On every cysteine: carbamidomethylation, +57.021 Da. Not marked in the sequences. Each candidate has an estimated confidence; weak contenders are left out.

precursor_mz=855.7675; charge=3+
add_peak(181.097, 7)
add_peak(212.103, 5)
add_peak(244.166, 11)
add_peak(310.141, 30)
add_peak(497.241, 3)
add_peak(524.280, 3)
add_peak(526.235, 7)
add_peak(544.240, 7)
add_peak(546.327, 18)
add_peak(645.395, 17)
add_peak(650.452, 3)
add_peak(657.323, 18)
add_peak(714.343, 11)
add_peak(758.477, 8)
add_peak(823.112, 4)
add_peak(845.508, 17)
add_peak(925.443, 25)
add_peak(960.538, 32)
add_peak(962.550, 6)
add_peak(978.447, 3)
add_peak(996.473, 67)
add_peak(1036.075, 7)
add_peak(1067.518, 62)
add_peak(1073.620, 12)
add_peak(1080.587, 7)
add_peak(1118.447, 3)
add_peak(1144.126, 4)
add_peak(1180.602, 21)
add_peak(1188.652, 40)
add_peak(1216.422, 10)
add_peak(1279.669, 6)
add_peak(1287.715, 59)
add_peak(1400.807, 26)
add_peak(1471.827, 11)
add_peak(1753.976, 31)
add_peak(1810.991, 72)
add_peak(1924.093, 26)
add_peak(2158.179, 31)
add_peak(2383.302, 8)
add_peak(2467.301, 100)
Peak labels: y2 = 244.166, y5 = 546.327, y6 = 645.395, y7 = 758.477, y8 = 845.508, y9 = 960.538, y10 = 1073.620, y11 = 1188.652, y12 = 1287.715, y13 = 1400.807, y14 = 1471.827, y17 = 1753.976, y18 = 1810.991, y19 = 1924.093, y19^2 = 962.550, y20^2 = 1036.075, y21 = 2158.179, y22^2 = 1144.126, b2-H3PO4 = 181.097, b3-H3PO4 = 310.141, b5-H3PO4 = 544.240, b6-H3PO4 = 657.323, b7-H3PO4 = 714.343, b9-H3PO4 = 925.443, b10-H3PO4 = 996.473, b11-H3PO4 = 1067.518, b12-H3PO4 = 1180.602, b13-H3PO4 = 1279.669, prec-H3PO4^3 = 823.112, int(PN) = 212.103
Likeliest peptide: T(+79.97)PESFLGPNAALVDLDSLVSSKPK (confidence 0.99)
PTMs: phosphorylation on T1 | Molecular formula: C111H182N27O40P | Calculated mass: 2564.2775 Da | Mass error: +1.2 ppm | Residues the ladder does not order: T1-P2, P8-A10, S20-K22, P23-K24

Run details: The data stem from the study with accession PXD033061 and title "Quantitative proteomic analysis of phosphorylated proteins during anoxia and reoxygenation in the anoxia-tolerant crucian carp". Organism: Carassius carassius. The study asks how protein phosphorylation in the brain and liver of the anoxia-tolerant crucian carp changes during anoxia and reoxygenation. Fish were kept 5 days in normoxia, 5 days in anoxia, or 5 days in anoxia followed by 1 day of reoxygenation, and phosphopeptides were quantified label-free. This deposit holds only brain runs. Sample conditions: material: brain; extract: phosphopeptides (TiO2 enrichment). Proteins were digested with trypsin. Tandem mass spectra were obtained on Q Exactive.